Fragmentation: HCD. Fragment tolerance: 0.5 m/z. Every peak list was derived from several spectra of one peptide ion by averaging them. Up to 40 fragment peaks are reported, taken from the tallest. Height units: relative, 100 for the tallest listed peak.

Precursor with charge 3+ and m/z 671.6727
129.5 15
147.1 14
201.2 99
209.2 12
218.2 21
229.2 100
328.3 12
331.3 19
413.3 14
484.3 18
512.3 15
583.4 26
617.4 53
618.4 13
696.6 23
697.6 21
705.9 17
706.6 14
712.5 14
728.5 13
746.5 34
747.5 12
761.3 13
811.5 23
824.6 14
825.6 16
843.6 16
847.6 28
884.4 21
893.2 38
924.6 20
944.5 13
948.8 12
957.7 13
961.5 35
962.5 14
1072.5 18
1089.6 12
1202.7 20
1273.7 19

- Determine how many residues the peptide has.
  Length: 18 residues.

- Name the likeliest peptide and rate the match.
  VEVFQHALQNTEGNDLAK
Conf.: confident

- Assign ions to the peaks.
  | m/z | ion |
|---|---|
| 147.1 | y1 |
| 201.2 | a2 |
| 218.2 | y2 |
| 229.2 | b2 |
| 328.3 | b3 |
| 331.3 | y3 |
| 617.4 | y6 |
| 618.4 | y6 13C |
| 705.9 | y13 2+ |
| 712.5 | a6 |
| 728.5 | y7-H2O |
| 746.5 | y7 |
| 747.5 | y7 13C |
| 811.5 | b7 |
| 843.6 | y15 2+ |
| 847.6 | y8 |
| 893.2 | y16 2+ |
| 924.6 | b8 |
| 944.5 | y9-NH3 |
| 948.8 | y17-H2O 2+ |
| 957.7 | y17 2+ |
| 961.5 | y9 |
| 962.5 | y9 13C |
| 1072.5 | y10-NH3 |
| 1089.6 | y10 |
| 1202.7 | y11 |
| 1273.7 | y12 |

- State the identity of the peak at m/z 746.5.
  Ion y7 is the peak at m/z 746.5: the last 7 residues (EGNDLAK), charge 1+.

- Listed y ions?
  y1, y2, y3, y6, y7, y8, y9, y10, y11, y12, y13, y15, y16 and y17.

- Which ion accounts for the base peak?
  That's b2 at m/z 229.2, in other words the first 2 residues (VE), charge 1+.

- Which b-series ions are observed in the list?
  b2, b3, b7 and b8.